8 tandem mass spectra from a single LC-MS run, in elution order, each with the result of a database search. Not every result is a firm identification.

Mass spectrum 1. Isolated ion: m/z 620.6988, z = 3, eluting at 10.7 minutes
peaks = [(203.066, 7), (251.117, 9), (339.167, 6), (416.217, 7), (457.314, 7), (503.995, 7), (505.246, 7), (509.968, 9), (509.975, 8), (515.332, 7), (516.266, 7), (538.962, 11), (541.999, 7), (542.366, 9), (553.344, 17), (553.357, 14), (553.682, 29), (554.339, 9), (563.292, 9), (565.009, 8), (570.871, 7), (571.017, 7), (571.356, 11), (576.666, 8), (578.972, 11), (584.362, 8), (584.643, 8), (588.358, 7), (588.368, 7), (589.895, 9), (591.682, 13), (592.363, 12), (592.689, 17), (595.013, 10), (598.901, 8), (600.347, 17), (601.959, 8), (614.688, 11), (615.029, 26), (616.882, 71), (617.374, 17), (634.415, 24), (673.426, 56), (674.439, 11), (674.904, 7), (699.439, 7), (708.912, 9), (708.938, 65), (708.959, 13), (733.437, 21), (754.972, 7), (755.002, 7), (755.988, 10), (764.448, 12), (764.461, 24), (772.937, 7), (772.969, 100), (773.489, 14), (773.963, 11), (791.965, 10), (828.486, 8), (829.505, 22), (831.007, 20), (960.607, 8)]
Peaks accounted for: y6 at 733.437, y8 at 960.607, y10++ at 588.368, y11++ at 616.882, y12++ at 673.426, y13++ at 708.938, y14++ at 772.969, y15++ at 829.505, y15+++ at 553.344, y16+++ at 591.682, b2 at 203.066, b15++ at 791.965, y14-NH3++ at 764.461, precursor-H2O+++ at 614.688, y15+++ isotope at 553.682
Hits:
- SDLQALGSKVKAQKKKM | 0.99
Calculated mass: 1859.0663 Da
Precursor mass error: +4.5 ppm
Explained intensity: 48%
Backbone bonds with an ion: 10 of 16
Protein: All-trans-retinol 13,14-reductase (Retsat, Q64FW2)

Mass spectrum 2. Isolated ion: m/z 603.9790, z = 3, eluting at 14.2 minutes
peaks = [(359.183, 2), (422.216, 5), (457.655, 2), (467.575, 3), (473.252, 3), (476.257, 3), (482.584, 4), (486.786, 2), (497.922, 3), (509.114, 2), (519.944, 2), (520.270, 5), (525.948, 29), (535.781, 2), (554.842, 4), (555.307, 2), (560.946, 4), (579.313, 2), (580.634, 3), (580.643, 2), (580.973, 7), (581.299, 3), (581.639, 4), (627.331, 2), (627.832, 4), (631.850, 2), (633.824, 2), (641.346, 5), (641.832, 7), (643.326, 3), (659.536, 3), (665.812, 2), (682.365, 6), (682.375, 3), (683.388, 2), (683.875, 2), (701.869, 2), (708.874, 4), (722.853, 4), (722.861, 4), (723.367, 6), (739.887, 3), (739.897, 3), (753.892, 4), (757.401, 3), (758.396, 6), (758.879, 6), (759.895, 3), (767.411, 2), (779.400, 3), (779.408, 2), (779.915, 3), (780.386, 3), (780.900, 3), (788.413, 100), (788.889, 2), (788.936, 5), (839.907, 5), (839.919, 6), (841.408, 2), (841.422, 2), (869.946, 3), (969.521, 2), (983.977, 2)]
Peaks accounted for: y8 at 969.521, y10++ at 631.850, y11++ at 682.375, y12++ at 739.887, y13++ at 788.413, y13+++ at 525.948, y14++ at 869.946, b7 at 841.408, b14++ at 839.919, y13-H2O++ at 779.408, y13-H2O++ isotope at 779.915
Hits:
- AYPDTHRHRLGPNYL | 0.99
Calculated mass: 1808.9070 Da
Precursor mass error: +4.5 ppm
Explained intensity: 47%
Backbone bonds with an ion: 7 of 14

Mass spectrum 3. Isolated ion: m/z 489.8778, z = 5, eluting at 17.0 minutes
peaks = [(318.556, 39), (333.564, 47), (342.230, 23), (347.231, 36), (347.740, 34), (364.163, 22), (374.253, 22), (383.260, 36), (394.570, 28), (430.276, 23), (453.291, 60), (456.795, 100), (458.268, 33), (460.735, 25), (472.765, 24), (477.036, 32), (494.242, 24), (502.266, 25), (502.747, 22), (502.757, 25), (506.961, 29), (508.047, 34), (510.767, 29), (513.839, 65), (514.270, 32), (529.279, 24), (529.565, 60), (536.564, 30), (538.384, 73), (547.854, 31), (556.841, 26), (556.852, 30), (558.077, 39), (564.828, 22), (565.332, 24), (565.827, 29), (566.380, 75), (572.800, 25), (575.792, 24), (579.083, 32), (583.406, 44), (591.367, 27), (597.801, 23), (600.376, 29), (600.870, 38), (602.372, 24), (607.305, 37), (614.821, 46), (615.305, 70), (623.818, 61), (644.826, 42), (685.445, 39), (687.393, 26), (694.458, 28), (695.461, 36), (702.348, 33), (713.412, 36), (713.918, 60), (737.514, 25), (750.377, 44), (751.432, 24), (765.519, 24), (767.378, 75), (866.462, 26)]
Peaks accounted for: y5 at 514.270, y9++ at 510.767, y11++ at 623.818, y14++ at 767.378, b4 at 453.291, b5 at 566.380, b6++ at 347.740, b7 at 765.519, b7++ at 383.260, b8++ at 456.795, b10++ at 556.852, b11++ at 600.376, b13++ at 713.412, y8-NH3 at 866.462, y9-NH3++ at 502.266, y11-H2O++ at 614.821, y11-NH3++ at 615.305, y13-NH3++ at 702.348, b7-H2O++ at 374.253, b10-H2O++ at 547.854, b11-H2O++ at 591.367, a5 at 538.384, a7 at 737.514, int. PEH at 364.163, int. PKIKAF at 685.445, b13++ isotope at 713.918
Hits:
- ARPKIKAFLSSPEHVNRPINGN | 0.90
Calculated mass: 2444.3401 Da
Precursor mass error: +5.1 ppm
Explained intensity: 48%
Backbone bonds with an ion: 9 of 21

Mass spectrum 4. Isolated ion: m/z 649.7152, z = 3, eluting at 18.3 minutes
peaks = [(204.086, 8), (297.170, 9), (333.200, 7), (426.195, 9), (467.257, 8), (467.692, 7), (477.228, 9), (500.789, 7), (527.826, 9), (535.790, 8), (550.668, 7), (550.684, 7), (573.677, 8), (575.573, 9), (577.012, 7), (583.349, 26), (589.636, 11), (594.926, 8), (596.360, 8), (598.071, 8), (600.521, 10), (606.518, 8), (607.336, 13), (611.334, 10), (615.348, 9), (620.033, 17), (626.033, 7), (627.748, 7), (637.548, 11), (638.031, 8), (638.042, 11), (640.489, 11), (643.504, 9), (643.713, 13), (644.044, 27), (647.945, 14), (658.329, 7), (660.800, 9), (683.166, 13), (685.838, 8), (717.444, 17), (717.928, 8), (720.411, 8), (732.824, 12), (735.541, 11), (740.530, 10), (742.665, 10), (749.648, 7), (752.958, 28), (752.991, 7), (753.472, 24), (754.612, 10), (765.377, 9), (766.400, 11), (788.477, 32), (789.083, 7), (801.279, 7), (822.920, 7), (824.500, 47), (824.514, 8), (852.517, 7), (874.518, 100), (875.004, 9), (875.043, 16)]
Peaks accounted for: y12++ at 717.444, y13++ at 752.958, y14++ at 788.477, y16++ at 874.518, y16+++ at 583.349, y17+++ at 626.033, b5-NH3 at 426.195, precursor-H2O+++ at 643.713, precursor-NH3+++ at 644.044
Hits:
- AQTAAAAAPRIKKFAIYR | 0.60
- something unlisted | 0.40

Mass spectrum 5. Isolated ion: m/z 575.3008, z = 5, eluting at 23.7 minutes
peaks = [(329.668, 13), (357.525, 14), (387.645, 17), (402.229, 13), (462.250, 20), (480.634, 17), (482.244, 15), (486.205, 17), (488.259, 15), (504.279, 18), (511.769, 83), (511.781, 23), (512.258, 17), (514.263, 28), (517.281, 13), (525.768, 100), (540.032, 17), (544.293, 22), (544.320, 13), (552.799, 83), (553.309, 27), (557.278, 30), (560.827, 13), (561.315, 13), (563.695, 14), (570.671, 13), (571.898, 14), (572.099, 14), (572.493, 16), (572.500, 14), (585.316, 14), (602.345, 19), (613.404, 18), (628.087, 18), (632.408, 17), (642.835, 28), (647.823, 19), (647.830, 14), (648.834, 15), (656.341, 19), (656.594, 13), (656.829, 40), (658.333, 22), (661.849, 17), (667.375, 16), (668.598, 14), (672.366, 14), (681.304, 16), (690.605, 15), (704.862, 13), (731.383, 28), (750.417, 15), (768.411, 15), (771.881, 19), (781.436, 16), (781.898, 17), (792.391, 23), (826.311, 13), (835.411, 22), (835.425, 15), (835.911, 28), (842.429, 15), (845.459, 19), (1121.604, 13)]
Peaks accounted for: y7++ at 504.279, y8++ at 552.799, y9++ at 602.345, y11++ at 731.383, b4 at 486.205, b7 at 842.429, b9++ at 525.768, b11++ at 656.829, b13+++ at 514.263, b14++ at 835.411, b14+++ at 557.278, y6-H2O++ at 402.229, y8-NH3++ at 544.293, b11-H2O++ at 647.823, precursor-NH3^5 at 571.898, int. KRFE at 561.315, precursor-NH3^5 isotope at 572.099, b14++ isotope at 835.911
Hits:
- SFNHVTRAHVYVEEVPWKRFEKN | 0.90
Calculated mass: 2871.4569 Da
Precursor mass error: +3.7 ppm
Explained intensity: 39%
Backbone bonds with an ion: 9 of 22
Protein: Uricase (Uox, P25688)

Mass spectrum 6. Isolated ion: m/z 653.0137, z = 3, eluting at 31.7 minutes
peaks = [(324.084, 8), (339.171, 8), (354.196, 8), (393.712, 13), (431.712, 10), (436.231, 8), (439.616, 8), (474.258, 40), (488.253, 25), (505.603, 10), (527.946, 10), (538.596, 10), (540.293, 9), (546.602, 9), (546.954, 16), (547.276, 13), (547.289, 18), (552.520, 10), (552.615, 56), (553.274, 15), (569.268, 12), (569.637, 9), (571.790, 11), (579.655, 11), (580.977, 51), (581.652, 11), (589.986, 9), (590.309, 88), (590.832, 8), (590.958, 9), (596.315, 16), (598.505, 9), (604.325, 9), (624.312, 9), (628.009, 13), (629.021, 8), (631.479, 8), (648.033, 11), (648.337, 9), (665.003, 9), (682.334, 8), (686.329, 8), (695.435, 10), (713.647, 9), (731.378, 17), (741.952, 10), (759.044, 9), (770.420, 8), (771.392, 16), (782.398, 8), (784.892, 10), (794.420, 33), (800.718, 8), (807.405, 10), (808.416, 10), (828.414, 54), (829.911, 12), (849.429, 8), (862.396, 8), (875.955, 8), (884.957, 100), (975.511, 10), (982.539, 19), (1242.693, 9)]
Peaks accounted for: y9 at 982.539, b6 at 731.378, b7 at 862.396, b7++ at 431.712, b8 at 975.511, b8++ at 488.253, b13++ at 771.392, b14++ at 828.414, b15++ at 884.957, b15-H2O++ at 875.955
Hits:
- RTKTEDMISQLHTNLLG | 0.90
Calculated mass: 1956.0099 Da
Precursor mass error: +4.8 ppm
Explained intensity: 26%
Backbone bonds with an ion: 6 of 16
Protein: 3-oxoacyl-[acyl-carrier-protein] reductase (Cbr4, Q91VT4)

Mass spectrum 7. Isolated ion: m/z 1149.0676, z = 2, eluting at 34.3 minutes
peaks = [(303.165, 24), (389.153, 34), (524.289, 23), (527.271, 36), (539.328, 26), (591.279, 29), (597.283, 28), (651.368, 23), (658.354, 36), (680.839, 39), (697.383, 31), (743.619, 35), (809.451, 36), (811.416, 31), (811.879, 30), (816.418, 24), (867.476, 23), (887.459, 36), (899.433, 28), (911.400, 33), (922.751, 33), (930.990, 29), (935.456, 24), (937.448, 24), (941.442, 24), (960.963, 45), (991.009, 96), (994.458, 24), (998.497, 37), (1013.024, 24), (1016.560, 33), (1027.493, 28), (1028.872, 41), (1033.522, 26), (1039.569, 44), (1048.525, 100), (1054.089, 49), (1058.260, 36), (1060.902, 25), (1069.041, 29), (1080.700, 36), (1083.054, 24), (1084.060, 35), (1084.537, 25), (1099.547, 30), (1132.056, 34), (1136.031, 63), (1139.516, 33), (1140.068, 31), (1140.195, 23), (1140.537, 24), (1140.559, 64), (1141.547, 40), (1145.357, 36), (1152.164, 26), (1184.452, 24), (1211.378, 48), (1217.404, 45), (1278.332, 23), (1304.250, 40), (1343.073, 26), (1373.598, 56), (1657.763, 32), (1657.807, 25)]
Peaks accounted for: y3 at 303.165, y7 at 816.418, y8 at 887.459, y17 at 1657.763, y20++ at 991.009, b5 at 527.271, b7 at 697.383, b8 at 811.416, b19++ at 941.442, b22++ at 1083.054, precursor-H2O++ at 1140.068, precursor-NH3++ at 1140.559
Hits:
- MANPIIGNGGAPDTTARDELGLN | 0.90
Calculated mass: 2296.1118 Da
Precursor mass error: +3.9 ppm
Explained intensity: 20%
Backbone bonds with an ion: 10 of 22
Protein: Carbamoyl-phosphate synthase [ammonia], mitochondrial (Cps1, Q8C196)

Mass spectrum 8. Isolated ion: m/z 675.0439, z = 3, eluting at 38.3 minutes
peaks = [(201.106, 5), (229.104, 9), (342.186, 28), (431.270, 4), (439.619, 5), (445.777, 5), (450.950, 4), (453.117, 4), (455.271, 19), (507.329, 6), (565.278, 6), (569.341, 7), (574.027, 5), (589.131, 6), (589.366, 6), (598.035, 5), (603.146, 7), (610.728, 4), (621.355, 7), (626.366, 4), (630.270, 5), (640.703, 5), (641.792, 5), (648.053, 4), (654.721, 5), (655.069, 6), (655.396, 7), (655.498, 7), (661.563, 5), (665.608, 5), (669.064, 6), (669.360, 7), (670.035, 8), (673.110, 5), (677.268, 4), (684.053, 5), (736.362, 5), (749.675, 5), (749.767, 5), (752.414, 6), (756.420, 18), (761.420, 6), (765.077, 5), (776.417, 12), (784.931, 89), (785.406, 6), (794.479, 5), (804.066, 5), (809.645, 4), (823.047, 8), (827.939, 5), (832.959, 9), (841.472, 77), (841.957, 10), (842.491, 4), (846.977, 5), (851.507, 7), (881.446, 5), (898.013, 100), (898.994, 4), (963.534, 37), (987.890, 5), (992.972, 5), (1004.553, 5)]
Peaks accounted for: y12++ at 756.420, y13++ at 784.931, y14++ at 841.472, y15++ at 898.013, y16++ at 963.534, b2 at 229.104, b3 at 342.186, b4 at 455.271, y13-NH3++ at 776.417, y14-NH3++ at 832.959, a2 at 201.106
Hits:
- PMILGYWNVRGLTHPIR | 0.90
Calculated mass: 2022.0986 Da
Precursor mass error: +5.6 ppm
Explained intensity: 58%
Backbone bonds with an ion: 5 of 16
Protein: Glutathione S-transferase Mu 1 (Gstm1, P10649)

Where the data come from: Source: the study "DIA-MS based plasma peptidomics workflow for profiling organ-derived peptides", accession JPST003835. Sampled organism(s): Mus musculus. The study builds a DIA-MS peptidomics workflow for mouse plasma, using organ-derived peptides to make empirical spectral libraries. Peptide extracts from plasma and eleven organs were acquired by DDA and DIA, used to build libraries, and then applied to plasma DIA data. Conditions of this sample: material: liver; extract: endogenous peptide extract. Undigested sample; no protease applied. Tandem mass spectra were obtained on timsTOF HT.